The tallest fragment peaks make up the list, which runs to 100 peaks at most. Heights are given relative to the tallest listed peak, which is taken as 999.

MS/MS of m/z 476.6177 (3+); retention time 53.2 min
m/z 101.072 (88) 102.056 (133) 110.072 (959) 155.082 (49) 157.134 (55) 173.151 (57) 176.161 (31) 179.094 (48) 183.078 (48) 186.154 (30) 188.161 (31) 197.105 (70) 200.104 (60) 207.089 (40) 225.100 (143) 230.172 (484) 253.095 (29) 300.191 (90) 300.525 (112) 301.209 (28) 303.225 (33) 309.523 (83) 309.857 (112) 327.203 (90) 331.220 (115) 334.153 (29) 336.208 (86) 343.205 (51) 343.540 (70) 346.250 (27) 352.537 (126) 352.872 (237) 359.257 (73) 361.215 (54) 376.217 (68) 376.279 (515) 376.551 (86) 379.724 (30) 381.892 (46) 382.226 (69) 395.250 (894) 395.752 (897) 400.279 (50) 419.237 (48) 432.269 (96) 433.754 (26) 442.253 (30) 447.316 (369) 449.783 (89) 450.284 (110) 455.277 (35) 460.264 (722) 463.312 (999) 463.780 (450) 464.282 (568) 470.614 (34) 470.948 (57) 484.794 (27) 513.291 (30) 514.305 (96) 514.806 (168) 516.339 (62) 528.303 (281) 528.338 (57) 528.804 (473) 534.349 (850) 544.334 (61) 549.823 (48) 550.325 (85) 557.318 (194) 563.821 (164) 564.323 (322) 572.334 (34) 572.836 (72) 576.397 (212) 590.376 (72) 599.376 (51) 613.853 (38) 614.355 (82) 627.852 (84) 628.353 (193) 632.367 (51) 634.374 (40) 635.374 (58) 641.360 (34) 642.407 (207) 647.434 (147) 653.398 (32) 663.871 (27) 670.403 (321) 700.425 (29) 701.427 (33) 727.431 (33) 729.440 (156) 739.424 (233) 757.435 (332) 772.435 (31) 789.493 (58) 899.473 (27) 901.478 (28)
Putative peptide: [+229.1629]-TEPLSHSAK[+229.1629] - 0.99
Mods: a TMT 6/10/11-plex tag on the N-terminus and a TMT 6/10/11-plex tag on K9
Explained intensity: 39%
Bond coverage: 8 of 8
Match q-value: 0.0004
Source protein: Transcriptional regulator, LysR family (Dhaf_3737, B8FRJ3)
Protein's organism: Desulfitobacterium hafniense
Fragment assignments:
102.06 immonium E
110.07 immonium H
230.17 tag ion
303.23 a1
327.20 y4-H2O^2
331.22 b1
336.21 y4^2
376.28 y1
379.72 y5^2
432.27 a2
442.25 b2-H2O
447.32 y2
460.26 b2
470.61 precursor-H2O^3
470.95 precursor-H2O^3 iso1
484.79 y7^2
516.34 y3-H2O
534.35 y3
557.32 b3
642.41 a4
653.40 y4-H2O
670.40 b4
729.44 a5
739.42 b5-H2O
757.44 b5

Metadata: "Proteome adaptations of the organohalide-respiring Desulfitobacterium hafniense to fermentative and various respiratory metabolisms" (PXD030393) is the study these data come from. The sample material stems from Desulfitobacterium hafniense DCB-2. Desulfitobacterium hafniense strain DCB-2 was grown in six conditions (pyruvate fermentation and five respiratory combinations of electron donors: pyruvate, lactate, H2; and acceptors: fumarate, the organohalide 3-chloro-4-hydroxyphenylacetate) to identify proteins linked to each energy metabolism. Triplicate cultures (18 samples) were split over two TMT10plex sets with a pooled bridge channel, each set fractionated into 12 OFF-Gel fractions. Recorded for this sample: strain: DCB-2; material: cells; extract: OFF-Gel peptide fraction; fraction: 09. The peptides come from proteins digested with trypsin. Mass spectrometer Orbitrap Fusion Lumos, fragmentation HCD.